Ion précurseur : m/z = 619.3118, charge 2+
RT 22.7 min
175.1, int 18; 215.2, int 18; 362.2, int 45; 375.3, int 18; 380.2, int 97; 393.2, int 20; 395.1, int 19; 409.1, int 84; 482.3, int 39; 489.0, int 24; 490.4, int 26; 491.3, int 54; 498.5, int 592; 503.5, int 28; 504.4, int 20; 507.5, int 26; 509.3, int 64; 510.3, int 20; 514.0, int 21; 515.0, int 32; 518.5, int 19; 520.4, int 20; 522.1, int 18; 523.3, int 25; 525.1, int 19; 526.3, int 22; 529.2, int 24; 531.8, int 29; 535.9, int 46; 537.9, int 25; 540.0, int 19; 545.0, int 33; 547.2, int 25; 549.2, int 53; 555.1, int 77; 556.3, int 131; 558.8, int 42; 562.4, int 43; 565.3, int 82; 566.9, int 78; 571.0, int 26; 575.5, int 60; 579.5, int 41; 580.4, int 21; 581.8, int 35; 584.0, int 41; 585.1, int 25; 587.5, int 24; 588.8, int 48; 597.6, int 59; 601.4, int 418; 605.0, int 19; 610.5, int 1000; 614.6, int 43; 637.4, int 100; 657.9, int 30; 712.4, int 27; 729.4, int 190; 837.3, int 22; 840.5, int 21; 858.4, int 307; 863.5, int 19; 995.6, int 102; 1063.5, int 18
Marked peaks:
y1	175.1
a2	215.2
b3-H2O	362.2
y3	375.3
b3	380.2
b4-H2O	491.3
y8^2+	498.5
b4	509.3
b4 iso1	510.3
y5	601.4
parent-H2O^2+	610.5
b5	637.4
y6-NH3	712.4
y6	729.4
y7-H2O	840.5
y7	858.4
b7	863.5
y8	995.6
b9	1063.5
Likeliest peptide: EIHEQPESLR
ID confidence: 99%
PTMs: none; Formula: C52H84N16O19; Monoisotopic mass: 1236.6099 Da; Mass error: -0.7 ppm; Share of listed intensity explained: 65%; Bond coverage: 6 of 9; Measured neutral mass: 1236.609 Da; Stretches of unproven order: E1-I2, P6-E7, S8-L9

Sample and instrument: The sample: run type: fraction series; organism: Candidatus Nanohaloarchaeum antarcticus with Halorubrum lacusprofundi (enrichment co-culture); material: cells (whole cell protein extract); extract: SDS-PAGE gel slice, in-gel trypsin digest; fraction: gel slice 175-315 kDa. The enzyme used for digestion was trypsin. MS used: Orbitrap Fusion Lumos. Low-resolution MS/MS; allow 0.5 m/z on fragment masses.